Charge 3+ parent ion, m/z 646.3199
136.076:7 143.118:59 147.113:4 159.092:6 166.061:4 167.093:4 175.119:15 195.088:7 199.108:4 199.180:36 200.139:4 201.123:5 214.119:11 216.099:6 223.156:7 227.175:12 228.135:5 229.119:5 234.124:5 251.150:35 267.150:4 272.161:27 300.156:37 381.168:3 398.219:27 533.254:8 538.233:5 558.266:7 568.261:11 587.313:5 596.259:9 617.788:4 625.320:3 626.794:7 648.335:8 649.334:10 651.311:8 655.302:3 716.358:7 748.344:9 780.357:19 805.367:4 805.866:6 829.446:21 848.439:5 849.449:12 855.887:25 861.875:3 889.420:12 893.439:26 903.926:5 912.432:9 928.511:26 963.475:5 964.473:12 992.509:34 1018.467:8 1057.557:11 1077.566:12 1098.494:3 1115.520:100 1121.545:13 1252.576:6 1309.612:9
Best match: ILTNWGHPEYTC[+71.0371]IYR 0.99
Formula: C89H129N23O24S
Theoretical neutral mass: 1935.9302 Da
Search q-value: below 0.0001
Observed mass: 1935.938 Da
Peak labels:
mz,ion
175.119,y1
625.320,y4
889.420,y6
1018.467,y7
1115.520,y8
558.266,y8++
1252.576,y9
626.794,y9++
1309.612,y10
655.302,y10++
748.344,y11++
805.367,y12++
855.887,y13++
912.432,y14++
227.175,b2
1098.494,y8-NH3
617.788,y9-H2O++
903.926,y14-NH3++
199.180,a2
381.168,internal WGH
136.076,imm Y
159.092,imm W
805.866,y12++ isotope

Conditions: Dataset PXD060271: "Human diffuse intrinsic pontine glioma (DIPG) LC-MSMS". The sample was obtained from Homo sapiens. Protease for the digest: trypsin. The peptide ions were fragmented by HCD; the mass spectrometer was Q Exactive HF.